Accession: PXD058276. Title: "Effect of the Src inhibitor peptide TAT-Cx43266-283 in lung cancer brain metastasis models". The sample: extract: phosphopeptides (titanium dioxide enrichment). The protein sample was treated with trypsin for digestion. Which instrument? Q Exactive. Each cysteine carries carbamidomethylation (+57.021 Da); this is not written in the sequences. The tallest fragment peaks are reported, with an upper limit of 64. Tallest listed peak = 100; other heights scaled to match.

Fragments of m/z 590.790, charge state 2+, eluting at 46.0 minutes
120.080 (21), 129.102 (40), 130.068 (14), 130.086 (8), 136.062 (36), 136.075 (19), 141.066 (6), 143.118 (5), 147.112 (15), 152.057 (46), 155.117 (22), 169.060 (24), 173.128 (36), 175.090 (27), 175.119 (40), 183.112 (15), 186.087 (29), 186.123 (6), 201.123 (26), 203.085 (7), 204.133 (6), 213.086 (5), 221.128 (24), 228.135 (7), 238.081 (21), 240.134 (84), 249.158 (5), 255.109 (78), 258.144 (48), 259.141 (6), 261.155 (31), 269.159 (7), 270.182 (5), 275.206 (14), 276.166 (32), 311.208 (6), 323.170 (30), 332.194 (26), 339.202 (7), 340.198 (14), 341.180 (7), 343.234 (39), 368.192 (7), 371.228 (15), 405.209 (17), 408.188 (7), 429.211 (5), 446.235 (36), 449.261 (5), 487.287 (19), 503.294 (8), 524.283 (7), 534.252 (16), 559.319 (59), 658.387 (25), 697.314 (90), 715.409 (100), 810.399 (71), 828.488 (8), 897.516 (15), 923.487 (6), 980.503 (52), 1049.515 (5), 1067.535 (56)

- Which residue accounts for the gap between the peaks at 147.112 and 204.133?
  The gap equals 57.021 and corresponds to glycine (G), which has a residue mass of 57.021.

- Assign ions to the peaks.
  147.112: y1
204.133: y2
261.155: y3
332.194: y4
446.235: y5
559.319: y6
658.387: y7
715.409: y8
828.488: y9
186.087: b2
129.102: y1-H2O
130.086: y1-NH3
186.123: y2-H2O
429.211: y5-NH3
897.516: y10-H3PO4
449.261: y10-H3PO4 2+
169.060: b2-NH3
255.109: b3-H3PO4
368.192: b4-H3PO4
524.283: b6-H3PO4
270.182: internal-LGV

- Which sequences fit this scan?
  1. ANS[+79.9663]LGVLNAGGK [very high, 99%]
Probably co-isolated: ISGLIYEETR [z=2] - y1 175.119, b2 201.123, b3 258.144, y2 276.166, b4 371.228, y3 405.209, y4 534.252, y5 697.314, y6 810.399, y7 923.487, y8 980.503, y9 1067.535